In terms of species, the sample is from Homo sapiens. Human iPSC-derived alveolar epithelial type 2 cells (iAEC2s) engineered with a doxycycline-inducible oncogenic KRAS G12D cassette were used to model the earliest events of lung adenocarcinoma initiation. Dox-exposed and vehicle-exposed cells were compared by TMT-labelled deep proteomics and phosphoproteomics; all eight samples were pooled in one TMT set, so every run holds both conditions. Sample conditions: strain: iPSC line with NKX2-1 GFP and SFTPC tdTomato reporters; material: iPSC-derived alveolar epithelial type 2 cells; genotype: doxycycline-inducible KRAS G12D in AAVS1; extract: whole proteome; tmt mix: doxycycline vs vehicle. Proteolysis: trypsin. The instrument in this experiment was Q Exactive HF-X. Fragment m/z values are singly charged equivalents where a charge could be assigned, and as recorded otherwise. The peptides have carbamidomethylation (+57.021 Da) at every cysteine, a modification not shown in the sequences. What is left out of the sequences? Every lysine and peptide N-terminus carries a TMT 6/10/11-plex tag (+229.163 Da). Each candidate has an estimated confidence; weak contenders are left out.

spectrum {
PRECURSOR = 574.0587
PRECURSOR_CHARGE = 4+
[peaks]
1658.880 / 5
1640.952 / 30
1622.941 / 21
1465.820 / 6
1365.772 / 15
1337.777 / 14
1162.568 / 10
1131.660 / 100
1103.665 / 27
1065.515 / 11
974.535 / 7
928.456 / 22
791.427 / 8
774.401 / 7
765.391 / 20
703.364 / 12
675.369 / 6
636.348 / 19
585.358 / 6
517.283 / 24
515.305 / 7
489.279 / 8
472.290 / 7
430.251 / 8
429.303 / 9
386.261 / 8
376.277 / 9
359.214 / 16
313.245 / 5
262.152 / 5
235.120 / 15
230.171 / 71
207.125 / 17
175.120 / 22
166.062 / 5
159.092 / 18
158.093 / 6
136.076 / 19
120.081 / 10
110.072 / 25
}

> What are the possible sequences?
EASWAKPHYEFNLSR
Assignment confidence: near certain, 99%
Lower-ranked matches: -

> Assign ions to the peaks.
mz,ion
110.072,immonium H
120.081,immonium F
136.076,immonium Y
158.093,y1-NH3+
159.092,immonium W
175.120,y1+
207.125,PH-CO internal
230.171,whole tag
235.120,PH internal
262.152,y2+
359.214,b1+
429.303,AK internal
430.251,b2+
489.279,y4+
517.283,b3+
636.348,y5+
675.369,a4+
703.364,b4+
765.391,y6+
774.401,b5+
928.456,y7+
1065.515,y8+
1103.665,a6+
1131.660,b6+
1162.568,y9+
1337.777,a8+
1365.772,b8+

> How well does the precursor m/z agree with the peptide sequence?
The computed m/z is 574.0587; the error is therefore 0.0 ppm.

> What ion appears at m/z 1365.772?
m/z 1365.772 is due to b8+, that is, the first 8 residues (EASWAKPH), charge 1+.